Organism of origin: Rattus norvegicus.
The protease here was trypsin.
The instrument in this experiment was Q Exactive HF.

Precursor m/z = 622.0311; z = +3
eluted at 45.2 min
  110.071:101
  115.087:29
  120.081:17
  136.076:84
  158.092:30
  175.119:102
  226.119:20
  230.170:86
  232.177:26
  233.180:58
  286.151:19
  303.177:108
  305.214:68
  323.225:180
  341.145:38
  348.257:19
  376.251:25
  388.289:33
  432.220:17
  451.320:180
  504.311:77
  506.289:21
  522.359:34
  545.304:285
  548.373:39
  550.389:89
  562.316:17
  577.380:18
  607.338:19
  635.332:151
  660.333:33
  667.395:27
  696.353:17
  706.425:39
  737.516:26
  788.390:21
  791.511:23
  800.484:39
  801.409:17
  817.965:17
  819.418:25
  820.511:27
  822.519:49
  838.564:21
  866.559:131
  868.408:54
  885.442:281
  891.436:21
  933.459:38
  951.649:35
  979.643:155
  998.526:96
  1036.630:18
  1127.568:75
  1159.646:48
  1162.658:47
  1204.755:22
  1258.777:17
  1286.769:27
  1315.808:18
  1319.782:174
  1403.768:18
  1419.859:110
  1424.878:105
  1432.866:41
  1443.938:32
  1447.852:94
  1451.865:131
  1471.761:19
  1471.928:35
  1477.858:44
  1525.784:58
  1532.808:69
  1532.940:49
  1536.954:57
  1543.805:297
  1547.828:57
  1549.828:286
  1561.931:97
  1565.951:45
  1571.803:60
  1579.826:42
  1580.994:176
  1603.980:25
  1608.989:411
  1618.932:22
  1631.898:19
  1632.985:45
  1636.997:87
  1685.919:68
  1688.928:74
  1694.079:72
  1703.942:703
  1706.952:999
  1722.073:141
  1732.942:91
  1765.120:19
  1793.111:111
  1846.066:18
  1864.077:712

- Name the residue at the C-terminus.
  Arginine (R)

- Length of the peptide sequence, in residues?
  Residue count: 11.

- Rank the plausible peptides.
  (+304.21)-K(+304.21)ELPQDLEGAR
Chance of being right: 0.99
Alternative assignments: none found

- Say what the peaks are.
  parent 1864.077
y5 545.304
y8 885.442
b6 1319.782
b3 979.643
b2 866.559
y3 303.177
y1 175.119
y9 998.526
y10 1127.568
intact tag 305.214
y8-17 868.408
b7 1432.866
PQD internal 341.145
a3 951.649
y6 660.333
y1-17 158.092
b1 737.516
b5 1204.755
b9 1618.932
a2 838.564
y7 788.390
y3-17 286.151
y4 432.220

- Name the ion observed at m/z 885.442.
  The ion y8 gives the peak at m/z 885.442; it corresponds to the last 8 residues (PQDLEGAR), charge 1+.

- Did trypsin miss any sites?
  missed=1; after K1.

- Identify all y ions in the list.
  y1, y3, y4, y5, y6, y7, y8, y9 and y10.